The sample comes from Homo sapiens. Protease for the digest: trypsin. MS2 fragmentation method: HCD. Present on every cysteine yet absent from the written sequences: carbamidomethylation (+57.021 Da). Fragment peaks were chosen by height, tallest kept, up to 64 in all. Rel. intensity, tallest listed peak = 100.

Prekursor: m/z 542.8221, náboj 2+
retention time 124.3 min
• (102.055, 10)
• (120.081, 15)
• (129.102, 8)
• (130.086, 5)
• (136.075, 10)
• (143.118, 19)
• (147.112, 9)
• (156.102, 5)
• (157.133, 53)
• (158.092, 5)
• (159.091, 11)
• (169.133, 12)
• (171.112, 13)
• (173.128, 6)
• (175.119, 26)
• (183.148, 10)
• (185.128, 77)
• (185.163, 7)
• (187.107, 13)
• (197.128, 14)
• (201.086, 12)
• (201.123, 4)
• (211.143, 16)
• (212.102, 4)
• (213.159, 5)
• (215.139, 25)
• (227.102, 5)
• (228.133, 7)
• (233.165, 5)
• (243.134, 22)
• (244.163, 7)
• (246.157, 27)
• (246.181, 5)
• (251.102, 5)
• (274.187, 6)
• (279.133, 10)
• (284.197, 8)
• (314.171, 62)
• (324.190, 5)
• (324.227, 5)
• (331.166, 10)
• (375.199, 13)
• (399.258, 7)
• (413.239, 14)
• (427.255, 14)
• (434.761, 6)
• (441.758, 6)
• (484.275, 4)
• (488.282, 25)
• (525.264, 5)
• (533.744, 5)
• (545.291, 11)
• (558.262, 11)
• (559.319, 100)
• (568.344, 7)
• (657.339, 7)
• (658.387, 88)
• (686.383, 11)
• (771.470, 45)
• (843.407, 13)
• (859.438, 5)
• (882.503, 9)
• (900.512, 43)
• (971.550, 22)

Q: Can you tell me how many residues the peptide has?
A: Its length is 10 residues.

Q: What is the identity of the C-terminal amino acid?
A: That is arginine (R).

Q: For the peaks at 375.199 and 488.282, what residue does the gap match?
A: The residue mass of leucine or isoleucine (L/I) is 113.084, which matches the gap of 113.083.

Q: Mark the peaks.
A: y1+ +R 175.119, y2+ +A 246.157, y3+ +E 375.199, y4+ +L 488.282, y5+ +A 559.319, y6+ +V 658.387, y7+ +L 771.470, y8+ +E 900.512, y9+ +A 971.550, b2+ +LA 185.128, b3+ +E 314.171, b4+ +L 427.255, y1-NH3+ 158.092, y8-H2O+ 882.503, y8-H2O++ 441.758, a2+ 157.133, a4+ 399.258, internal-VA-CO 143.118, internal-VA 171.112, internal-LV-CO 185.163, internal-AE 201.086, internal-LV 213.159, internal-EL-CO 215.139, internal-EL 243.134, internal-LVA 284.197, internal-AELV 413.239, imm(E) 102.055

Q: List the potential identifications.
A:
* LAELVALEAR (very strong, 99%)